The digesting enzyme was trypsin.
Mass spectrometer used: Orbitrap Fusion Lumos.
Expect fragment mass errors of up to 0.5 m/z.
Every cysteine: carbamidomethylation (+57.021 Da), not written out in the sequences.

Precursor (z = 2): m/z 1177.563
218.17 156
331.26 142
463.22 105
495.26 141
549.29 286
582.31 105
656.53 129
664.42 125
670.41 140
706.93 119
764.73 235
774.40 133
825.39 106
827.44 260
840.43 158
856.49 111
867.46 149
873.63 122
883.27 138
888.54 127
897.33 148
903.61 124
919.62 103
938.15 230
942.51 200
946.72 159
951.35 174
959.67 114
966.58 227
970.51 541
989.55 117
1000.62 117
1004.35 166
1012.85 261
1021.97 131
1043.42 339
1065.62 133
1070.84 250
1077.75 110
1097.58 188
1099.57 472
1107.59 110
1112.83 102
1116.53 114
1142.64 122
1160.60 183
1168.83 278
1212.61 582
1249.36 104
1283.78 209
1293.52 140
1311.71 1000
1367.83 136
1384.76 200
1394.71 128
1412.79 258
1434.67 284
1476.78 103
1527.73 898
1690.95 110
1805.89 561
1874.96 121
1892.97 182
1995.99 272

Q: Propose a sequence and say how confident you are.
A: VDDALRQGDELVTDYDSMIAK
Probability correct: 0.99

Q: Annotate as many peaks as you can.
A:
| m/z | ion |
|---|---|
| 218.17 | y2 |
| 331.26 | y3 |
| 549.29 | y5 |
| 664.42 | y6 |
| 827.44 | y7 |
| 942.51 | y8 |
| 1043.42 | y9 |
| 1142.64 | y10 |
| 1384.76 | y12 |
| 1070.84 | y19++ |
| 670.41 | b6 |
| 970.51 | b9 |
| 1099.57 | b10 |
| 1212.61 | b11 |
| 1311.71 | b12 |
| 656.53 | b12++ |
| 1412.79 | b13 |
| 706.93 | b13++ |
| 1527.73 | b14 |
| 1690.95 | b15 |
| 1805.89 | b16 |
| 903.61 | b16++ |
| 1892.97 | b17 |
| 1394.71 | b13-H2O |
| 1874.96 | b17-H2O |
| 1995.99 | a18 |
| 1168.83 | p-H2O++ |

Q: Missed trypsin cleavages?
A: 1 in total, after R6.

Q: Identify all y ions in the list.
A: y2, y3, y5, y6, y7, y8, y9, y10, y12 and y19.

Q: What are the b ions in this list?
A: b6, b9, b10, b11, b12, b13, b14, b15, b16 and b17.